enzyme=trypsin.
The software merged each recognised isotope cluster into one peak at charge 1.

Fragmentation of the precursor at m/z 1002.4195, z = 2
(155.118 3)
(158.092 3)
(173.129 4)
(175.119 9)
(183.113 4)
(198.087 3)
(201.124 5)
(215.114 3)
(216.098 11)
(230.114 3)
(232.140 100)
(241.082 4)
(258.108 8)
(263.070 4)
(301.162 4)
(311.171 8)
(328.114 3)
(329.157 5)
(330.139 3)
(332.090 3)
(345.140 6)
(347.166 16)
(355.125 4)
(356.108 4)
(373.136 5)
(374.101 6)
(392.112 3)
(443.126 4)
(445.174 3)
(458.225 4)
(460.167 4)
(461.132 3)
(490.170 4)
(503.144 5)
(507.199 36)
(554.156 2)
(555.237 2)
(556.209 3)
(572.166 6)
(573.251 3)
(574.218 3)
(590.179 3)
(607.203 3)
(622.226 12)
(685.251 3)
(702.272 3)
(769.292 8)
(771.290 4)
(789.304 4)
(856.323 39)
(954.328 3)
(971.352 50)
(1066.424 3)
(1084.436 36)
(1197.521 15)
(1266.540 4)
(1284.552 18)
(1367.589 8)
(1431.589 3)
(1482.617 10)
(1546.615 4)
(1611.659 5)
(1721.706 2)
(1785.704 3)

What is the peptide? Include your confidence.
LSQEDM(ox)SLIDSFDC(cam)N(deam)GR
Chance of being right: 99%

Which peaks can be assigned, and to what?
158.092 (y1-NH3), 173.129 (a2), 175.119 (y1), 183.113 (b2-H2O), 198.087 (int SQ-H2O), 201.124 (b2), 215.114 (y2-NH3), 216.098 (int SQ), 230.114 (int QE-CO), 232.140 (y2), 258.108 (int QE), 263.070 (int DM(ox)), 311.171 (b3-H2O), 329.157 (y3-H2O), 330.139 (y3-NH3), 345.140 (int SQE), 347.166 (y3), 355.125 (int QED-H2O), 373.136 (int QED), 374.101 (int EDM(ox)-H2O), 392.112 (int EDM(ox)), 458.225 (b4), 460.167 (int SQED), 490.170 (y4-NH3), 507.199 (y4), 555.237 (b5-H2O), 573.251 (b5), 622.226 (y5), 702.272 (b6-H2O), 769.292 (y6), 789.304 (b7-H2O), 856.323 (y7), 954.328 (y8-NH3), 971.352 (y8), 1066.424 (y9-H2O), 1084.436 (y9), 1197.521 (y10), 1266.540 (y11-H2O), 1284.552 (y11), 1367.589 (y12-CH4SO), 1431.589 (y12), 1482.617 (y13-CH4SO), 1546.615 (y13), 1611.659 (y14-CH4SO), 1785.704 (y15-H2O)

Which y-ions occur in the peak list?
y1, y2, y3, y4, y5, y6, y7, y8, y9, y10, y11, y12 and y13.

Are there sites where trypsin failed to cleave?
No, none.

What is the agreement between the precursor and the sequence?
The calculated m/z is 1002.4197, so the error is -0.2 ppm.